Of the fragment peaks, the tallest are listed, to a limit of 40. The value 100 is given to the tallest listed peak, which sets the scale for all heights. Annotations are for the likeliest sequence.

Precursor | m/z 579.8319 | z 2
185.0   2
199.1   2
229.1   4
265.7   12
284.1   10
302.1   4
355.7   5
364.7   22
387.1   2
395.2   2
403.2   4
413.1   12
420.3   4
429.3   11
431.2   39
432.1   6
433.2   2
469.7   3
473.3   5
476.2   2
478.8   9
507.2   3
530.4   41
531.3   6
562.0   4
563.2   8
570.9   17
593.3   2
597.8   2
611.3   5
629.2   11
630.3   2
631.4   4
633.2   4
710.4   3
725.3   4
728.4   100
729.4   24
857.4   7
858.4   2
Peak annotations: y2 = 433.2 | y3 = 530.4 | y4 = 631.4 | y5 = 728.4 | y5++ = 364.7 | y6 = 857.4 | y6++ = 429.3 | y7++ = 478.8 | b3 = 302.1 | b4 = 431.2 | b6 = 629.2 | y5-H2O = 710.4 | y6-H2O++ = 420.3 | b2-H2O = 185.0 | b3-H2O = 284.1 | b4-H2O = 413.1 | b6-H2O = 611.3 | a4 = 403.2 | precursor-H2O++ = 570.9 | b4 isotope = 432.1 | y3 isotope = 531.3 | b6 isotope = 630.3 | y5 isotope = 729.4 | y6 isotope = 858.4
Candidates:
- TTVEPTPGK(tmt) 0.99
Elemental formula: C48[13C]4H88N11[15N]O17
Calculated monoisotopic mass: 1157.6495 Da
Matched intensity: 84%
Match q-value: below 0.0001
Protein: Echinoderm microtubule-associated protein-like 4 (EML4, Q9HC35)
Observed mass: 1157.649 Da
Residues the ladder does not order: G8-K9

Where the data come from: The sample was sourced from Homo sapiens. Sample conditions: strain: SH-SY5Y; material: cell lysate; extract: streptavidin enrichment of probe-labelled proteins. Digest: trypsin. The measurements used Orbitrap Fusion Lumos as the mass spectrometer and CID for fragmentation. Fragment tolerance: 0.5 m/z.